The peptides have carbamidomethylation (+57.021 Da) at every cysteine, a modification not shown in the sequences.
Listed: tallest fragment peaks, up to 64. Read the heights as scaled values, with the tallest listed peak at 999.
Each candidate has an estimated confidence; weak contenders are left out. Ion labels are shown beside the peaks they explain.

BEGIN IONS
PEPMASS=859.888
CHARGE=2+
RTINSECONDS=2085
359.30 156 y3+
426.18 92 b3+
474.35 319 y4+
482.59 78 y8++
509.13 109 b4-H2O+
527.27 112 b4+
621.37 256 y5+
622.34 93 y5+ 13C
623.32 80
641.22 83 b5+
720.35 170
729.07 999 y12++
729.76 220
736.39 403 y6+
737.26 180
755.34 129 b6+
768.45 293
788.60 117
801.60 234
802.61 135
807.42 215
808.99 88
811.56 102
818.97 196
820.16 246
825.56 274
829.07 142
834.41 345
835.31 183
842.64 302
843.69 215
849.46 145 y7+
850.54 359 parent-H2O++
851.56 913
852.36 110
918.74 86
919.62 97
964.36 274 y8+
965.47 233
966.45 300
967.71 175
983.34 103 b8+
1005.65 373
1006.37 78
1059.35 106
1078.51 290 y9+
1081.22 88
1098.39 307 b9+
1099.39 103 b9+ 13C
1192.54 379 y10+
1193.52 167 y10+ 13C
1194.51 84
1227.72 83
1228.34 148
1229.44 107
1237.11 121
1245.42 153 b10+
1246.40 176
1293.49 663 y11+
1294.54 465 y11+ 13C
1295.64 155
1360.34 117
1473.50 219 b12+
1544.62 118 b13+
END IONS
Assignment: DFYTNNDLDFDLAR
Estimated confidence: almost certain
Mods: none | Chemical formula: C76H107N19O27 | Calculated monoisotopic mass: 1717.7584 Da | Observed mass: 1717.761 Da | Order not fixed by the main ion series: D1-F2

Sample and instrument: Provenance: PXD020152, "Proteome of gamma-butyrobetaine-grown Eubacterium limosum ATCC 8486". This one is from Eubacterium limosum. Sample details: strain: ATCC 8486; genome: CP019962.1; material: cells; treatment: gamma-butyrobetaine as growth substrate; dose: 50 mM; medium: defined anaerobic low salt medium. The digestion used trypsin. Acquisition instrument: Orbitrap Fusion. Low-resolution MS/MS; allow 0.5 m/z on fragment masses.